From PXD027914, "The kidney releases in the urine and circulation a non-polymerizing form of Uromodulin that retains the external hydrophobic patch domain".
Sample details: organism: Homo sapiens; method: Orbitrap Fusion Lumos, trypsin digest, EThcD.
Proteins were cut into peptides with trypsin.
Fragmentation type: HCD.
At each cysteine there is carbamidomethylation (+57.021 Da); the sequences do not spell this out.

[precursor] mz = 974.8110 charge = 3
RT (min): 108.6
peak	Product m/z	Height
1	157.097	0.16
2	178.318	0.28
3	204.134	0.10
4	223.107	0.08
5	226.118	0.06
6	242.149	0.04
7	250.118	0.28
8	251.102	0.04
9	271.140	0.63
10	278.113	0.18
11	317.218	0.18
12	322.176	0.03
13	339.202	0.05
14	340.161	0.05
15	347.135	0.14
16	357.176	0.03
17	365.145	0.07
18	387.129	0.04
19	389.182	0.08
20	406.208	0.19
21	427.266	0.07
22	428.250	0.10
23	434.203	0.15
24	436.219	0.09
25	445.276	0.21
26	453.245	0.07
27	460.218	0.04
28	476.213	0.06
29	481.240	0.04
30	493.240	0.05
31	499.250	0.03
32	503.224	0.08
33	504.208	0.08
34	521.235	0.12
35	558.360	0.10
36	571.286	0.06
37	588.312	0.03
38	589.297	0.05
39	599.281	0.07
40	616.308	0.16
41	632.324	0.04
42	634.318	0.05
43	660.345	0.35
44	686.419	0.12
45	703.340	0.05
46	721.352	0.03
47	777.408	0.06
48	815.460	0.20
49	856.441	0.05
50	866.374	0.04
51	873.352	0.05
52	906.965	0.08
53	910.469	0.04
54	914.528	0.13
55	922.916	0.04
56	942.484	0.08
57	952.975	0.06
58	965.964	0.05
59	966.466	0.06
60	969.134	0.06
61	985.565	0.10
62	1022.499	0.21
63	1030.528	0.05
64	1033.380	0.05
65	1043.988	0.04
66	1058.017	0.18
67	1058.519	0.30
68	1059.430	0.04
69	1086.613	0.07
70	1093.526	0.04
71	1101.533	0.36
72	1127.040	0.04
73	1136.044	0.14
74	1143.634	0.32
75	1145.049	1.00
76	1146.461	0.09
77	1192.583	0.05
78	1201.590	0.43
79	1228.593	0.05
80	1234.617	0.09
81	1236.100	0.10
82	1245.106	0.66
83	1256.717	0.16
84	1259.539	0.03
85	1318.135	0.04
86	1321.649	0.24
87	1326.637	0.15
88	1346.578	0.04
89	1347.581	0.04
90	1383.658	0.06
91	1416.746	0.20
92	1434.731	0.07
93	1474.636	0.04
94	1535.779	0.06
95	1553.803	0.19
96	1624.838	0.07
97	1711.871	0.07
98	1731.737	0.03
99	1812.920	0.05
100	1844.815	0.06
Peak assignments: {"y2": 204.134, "y3": 317.218, "y4": 445.276, "y5": 558.360, "y6": 686.419, "y7": 815.460, "y8": 914.528, "y9": 985.565, "y10": 1086.613, "y11": 1143.634, "y12": 1256.717, "y13": 1416.746, "y14": 1553.803, "y14^2+": 777.408, "y15": 1624.838, "y16": 1711.871, "y16^2+": 856.441, "y17": 1812.920, "y17^2+": 906.965, "y18^2+": 942.484, "y19^2+": 1022.499, "y20^2+": 1058.017, "y21^2+": 1101.533, "y22^2+": 1145.049, "y23^2+": 1201.590, "y24^2+": 1245.106, "y25^2+": 1326.637, "y26^2+": 1383.658, "b2": 157.097, "b3": 271.140, "b4": 434.203, "b5": 521.235, "b6": 634.318, "b7": 721.352, "y4-H2O": 427.266, "y4-NH3": 428.250, "y22-H2O^2+": 1136.044, "y23-H2O^2+": 1192.583, "y24-H2O^2+": 1236.100, "y25-NH3^2+": 1318.135, "b5-H2O": 503.224, "b5-NH3": 504.208, "b6-H2O": 616.308, "b7-H2O": 703.340, "a4": 406.208, "a5": 493.240, "parent-NH3^3+": 969.134, "internal-YS-CO": 223.107, "internal-QI": 242.149, "internal-NY-CO": 250.118, "internal-YS": 251.102, "internal-NY": 278.113, "internal-NYS-H2O": 347.135, "internal-VEQ": 357.176, "internal-NYS": 365.145, "internal-EQIQ": 499.250, "y20^2+ iso1": 1058.519}
Peptide call: GVNYSISSACATSAHCIGTAVEQIQLGK (firm)
Calculated mass: 2921.4011 Da; Precursor error: +3.4 ppm; Bond coverage: 25 of 27; Measured neutral mass: 2921.411 Da; Residues whose order the peaks leave open: G1-V2, G27-K28